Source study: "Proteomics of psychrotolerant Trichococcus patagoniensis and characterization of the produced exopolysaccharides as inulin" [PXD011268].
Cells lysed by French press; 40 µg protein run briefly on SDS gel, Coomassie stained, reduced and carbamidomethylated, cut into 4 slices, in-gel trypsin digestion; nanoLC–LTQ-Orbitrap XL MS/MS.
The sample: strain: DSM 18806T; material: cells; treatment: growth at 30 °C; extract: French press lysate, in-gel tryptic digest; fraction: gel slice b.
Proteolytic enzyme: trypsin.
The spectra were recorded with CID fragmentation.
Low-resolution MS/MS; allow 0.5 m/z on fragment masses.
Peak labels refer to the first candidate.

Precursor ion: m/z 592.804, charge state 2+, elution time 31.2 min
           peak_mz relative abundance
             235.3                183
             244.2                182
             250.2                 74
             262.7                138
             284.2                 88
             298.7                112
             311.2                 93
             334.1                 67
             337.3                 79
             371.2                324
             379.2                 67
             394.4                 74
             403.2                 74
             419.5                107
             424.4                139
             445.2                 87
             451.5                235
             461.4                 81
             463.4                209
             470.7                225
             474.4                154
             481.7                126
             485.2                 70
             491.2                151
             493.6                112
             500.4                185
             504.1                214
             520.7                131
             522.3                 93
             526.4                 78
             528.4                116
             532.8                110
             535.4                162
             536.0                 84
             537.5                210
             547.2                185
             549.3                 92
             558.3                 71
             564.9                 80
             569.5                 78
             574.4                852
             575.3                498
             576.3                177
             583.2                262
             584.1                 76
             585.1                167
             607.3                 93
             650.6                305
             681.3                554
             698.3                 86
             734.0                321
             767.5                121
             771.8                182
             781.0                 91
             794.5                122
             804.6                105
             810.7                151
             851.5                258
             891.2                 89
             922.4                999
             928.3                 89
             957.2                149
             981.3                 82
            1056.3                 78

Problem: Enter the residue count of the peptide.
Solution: Number of residues: 10.

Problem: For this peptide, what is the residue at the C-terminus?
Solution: Arginine [R].

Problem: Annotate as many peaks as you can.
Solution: 922.4 [y8], 681.3 [y5], 851.5 [y7], 504.1 [b5], 235.3 [a2], 794.5 [y6], 334.1 [b3]

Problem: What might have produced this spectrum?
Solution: YVAGLDDIYR (0.99)

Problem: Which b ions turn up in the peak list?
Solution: b3 and b5.

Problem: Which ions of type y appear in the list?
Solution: y5, y6, y7 and y8.

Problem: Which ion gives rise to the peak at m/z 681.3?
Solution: m/z 681.3 is identified as y5, representing the last 5 residues (DDIYR), charge 1+.

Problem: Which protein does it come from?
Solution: Cell division protein FtsA (ftsA, A0A2T5IR26), residues 385 to 394.